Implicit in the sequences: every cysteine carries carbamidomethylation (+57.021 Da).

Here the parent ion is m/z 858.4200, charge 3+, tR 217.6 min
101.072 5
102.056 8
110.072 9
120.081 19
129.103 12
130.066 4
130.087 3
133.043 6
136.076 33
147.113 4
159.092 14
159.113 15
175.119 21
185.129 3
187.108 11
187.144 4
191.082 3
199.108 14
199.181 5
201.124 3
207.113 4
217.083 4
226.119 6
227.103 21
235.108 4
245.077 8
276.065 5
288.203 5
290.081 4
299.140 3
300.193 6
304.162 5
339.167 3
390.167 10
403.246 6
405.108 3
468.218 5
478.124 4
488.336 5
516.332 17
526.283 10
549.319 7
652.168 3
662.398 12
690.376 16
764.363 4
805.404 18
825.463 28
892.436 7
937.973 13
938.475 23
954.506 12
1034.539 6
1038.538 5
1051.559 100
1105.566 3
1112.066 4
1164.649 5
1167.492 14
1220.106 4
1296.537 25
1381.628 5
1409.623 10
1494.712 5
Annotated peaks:
  102.056 imm. E
  120.081 imm. F
  133.043 imm. C(cam)
  136.076 imm. Y
  175.119 y1
  199.108 internal PE-CO
  217.083 internal DE-CO
  227.103 internal PE
  245.077 internal DE
  276.065 internal CD
  288.203 y2
  390.167 internal PEY
  405.108 internal CDE
  478.124 internal DSCD
  526.283 y8²⁺
  549.319 y4
  662.398 y5
  690.376 b5
  764.363 internal PEYLNF
  805.404 b6
  825.463 y6
  892.436 b7
  954.506 y7
  1034.539 y8-NH3
  1051.559 y8
  1164.649 y9
  1167.492 b9
  1296.537 b10
  1381.628 a11
  1409.623 b11
Peptide: [Carbamyl]-RVFIMDSCDELIPEYLNFIR (0.99)
PTMs: carbamylation on the N-terminus
Formula: C115H177N29O34S2
Precursor mass error: -2.8 ppm
Share of listed intensity explained: 66%
Cleavages seen: 13 of 19

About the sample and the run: Species of origin: Homo sapiens. The sample: strain: ZR-75-1; material: cultured breast cancer cells; health: breast carcinoma cell line; method: label-free LC-MS/MS, Q Exactive. The proteins underwent trypsin digestion. Fragmented using HCD.